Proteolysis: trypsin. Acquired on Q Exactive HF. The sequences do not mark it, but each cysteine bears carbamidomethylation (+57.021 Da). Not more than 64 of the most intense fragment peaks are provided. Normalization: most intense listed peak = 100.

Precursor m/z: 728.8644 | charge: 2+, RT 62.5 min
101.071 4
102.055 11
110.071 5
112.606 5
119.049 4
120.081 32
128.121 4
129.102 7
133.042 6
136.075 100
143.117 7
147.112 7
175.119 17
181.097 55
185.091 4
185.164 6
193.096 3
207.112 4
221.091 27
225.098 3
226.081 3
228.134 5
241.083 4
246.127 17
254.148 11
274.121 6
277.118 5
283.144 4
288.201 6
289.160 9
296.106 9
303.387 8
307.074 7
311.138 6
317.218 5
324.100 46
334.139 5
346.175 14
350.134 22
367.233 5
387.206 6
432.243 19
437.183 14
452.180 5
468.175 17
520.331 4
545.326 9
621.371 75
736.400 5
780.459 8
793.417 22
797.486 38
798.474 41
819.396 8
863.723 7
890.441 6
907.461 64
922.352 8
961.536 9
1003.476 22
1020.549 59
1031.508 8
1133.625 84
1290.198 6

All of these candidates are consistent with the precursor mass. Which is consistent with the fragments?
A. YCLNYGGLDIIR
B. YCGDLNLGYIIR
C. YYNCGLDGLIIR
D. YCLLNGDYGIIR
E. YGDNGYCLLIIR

Candidate D.

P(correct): 99%
Marked peaks:
| m/z | ion |
|---|---|
| 175.119 | y1 +R |
| 288.201 | y2 +I |
| 621.371 | y5 +YGI |
| 736.400 | y6 +D |
| 793.417 | y7 +G |
| 907.461 | y8 +N |
| 1020.549 | y9 +L |
| 1133.625 | y10 +L |
| 324.100 | b2 +YC |
| 437.183 | b3 +L |
| 890.441 | y8-NH3 |
| 296.106 | a2 |
| 193.096 | YG-CO internal |
| 221.091 | YG internal |
| 228.134 | LN internal |
| 246.127 | CL-CO internal |
| 274.121 | CL internal |
| 387.206 | CLL internal |
| 133.042 | imm C(cam) |
| 136.075 | imm Y |